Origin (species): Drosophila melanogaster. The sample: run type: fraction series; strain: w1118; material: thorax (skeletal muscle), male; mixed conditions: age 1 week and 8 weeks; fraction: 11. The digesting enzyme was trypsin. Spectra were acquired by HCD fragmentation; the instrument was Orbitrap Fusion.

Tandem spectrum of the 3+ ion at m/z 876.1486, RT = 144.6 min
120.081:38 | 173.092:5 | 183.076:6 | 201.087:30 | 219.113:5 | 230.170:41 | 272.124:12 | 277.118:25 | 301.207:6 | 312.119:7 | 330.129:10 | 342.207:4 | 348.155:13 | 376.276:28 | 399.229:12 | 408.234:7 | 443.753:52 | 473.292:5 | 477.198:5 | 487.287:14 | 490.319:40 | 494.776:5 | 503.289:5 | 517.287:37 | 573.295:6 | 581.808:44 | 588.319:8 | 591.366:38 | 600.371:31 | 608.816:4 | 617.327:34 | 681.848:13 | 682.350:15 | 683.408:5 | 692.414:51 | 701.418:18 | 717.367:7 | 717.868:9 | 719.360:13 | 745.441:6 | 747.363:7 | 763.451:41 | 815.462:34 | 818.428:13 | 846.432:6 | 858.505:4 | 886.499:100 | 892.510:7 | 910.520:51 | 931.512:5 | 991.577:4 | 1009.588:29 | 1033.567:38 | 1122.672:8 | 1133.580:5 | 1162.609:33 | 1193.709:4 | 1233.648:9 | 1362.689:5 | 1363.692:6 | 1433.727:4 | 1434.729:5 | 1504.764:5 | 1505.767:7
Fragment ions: 120.081 F immonium; 173.092 internal-AT; 183.076 internal-EA-H2O; 201.087 internal-EA; 219.113 internal-AF; 230.170 intact tag; 272.124 internal-AEA; 277.118 internal-FE; 301.207 b1; 312.119 internal-EAE-H2O; 330.129 internal-EAE; 348.155 internal-AFE; 376.276 y1; 473.292 y2-NH3; 477.198 internal-FEAE; 487.287 b2; 490.319 y2; 591.366 y3; 600.371 b3; 683.408 b4-H2O; 692.414 y4; 701.418 b4; 745.441 y5-H2O; 763.451 y5; 815.462 b5; 858.505 a6; 886.499 b6; 892.510 y6-H2O; 910.520 y6; 991.577 y7-H2O; 1009.588 y7; 1033.567 b7; 1122.672 y8; 1162.609 b8; 1193.709 y9; 1233.648 b9; 1362.689 b10; 1363.692 b10 13C; 1433.727 b11; 1434.729 b11 13C; 1504.764 b12; 1505.767 b12 13C
Top candidate: (tmt)-AWITNAFEAEAAIVFATTNK(tmt)
Probability correct: 99%
Chemical formula: C116[13C]8H190N26[15N]2O34
Monoisotopic mass: 2625.4208 Da
Bonds covered: 19 of 19
Precursor neutral mass: 2625.424 Da
Residues whose order the peaks leave open: none
Likely interfering peptide: (tmt)-SAAEMVLADDNFSSIVSAVEEGR (3+), giving 588.319 b4; 719.360 b5; 747.363 y7; 818.428 b6; 846.432 y8; 931.512 b7; 1133.580 y11